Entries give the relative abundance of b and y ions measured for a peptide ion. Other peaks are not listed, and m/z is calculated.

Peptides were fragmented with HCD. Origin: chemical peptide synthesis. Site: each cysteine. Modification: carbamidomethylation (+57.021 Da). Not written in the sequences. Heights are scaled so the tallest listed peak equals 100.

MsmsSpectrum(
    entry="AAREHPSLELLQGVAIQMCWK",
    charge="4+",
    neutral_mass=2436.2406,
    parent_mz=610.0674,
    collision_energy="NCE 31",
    peakList=[(552.793, 100, "b10 2+"), (701.875, 82, "b13 2+"), (496.251, 62, "b9 2+"), (609.336, 48, "b11 2+"), (936.443, 41, "y7"), (752.322, 28, "y5"), (865.406, 26, "y6"), (624.263, 24, "y4"), (673.365, 24, "b12 2+"), (565.284, 18, "b5"), (786.928, 18, "b15 2+"), (493.223, 17, "y3"), (751.410, 16, "b14 2+"), (147.113, 14, "y1"), (468.253, 13, "b13 3+"), (333.192, 10, "y2"), (1092.533, 9, "y9"), (1217.664, 7, "b11"), (862.453, 6, "b8"), (449.246, 6, "b12 3+"), (991.496, 6, "b9"), (1104.580, 5, "b10"), (433.207, 2, "y6 2+"), (283.146, 2, "b5 2+"), (428.225, 2, "b4"), (375.188, 2, "b7 2+"), (406.559, 1, "b11 3+")]
)

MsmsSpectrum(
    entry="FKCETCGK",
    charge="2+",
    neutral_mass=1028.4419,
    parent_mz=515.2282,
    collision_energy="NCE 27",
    peakList=[(754.286, 100, "y6"), (441.694, 39, "y7 2+"), (276.171, 26, "b2"), (594.255, 14, "y5"), (465.213, 6, "y4"), (147.113, 5, "y1"), (436.201, 5, "b3"), (204.134, 4, "y2")]
)

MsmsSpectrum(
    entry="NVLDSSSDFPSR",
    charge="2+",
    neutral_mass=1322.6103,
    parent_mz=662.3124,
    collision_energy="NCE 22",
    peakList=[(1110.506, 100, "y10"), (214.119, 72, "b2"), (997.422, 70, "y9"), (882.395, 32, "y8"), (327.203, 29, "b3"), (359.204, 26, "y3"), (555.757, 19, "y10 2+"), (795.363, 17, "y7"), (708.331, 15, "y6"), (506.272, 13, "y4"), (442.230, 11, "b4"), (965.421, 6, "b9"), (621.299, 6, "y5"), (529.262, 6, "b5"), (818.353, 4, "b8"), (605.291, 3, "y11 2+"), (616.294, 3, "b6"), (262.151, 2, "y2"), (175.119, 1, "y1"), (703.326, 1, "b7"), (441.701, 1, "y8 2+")]
)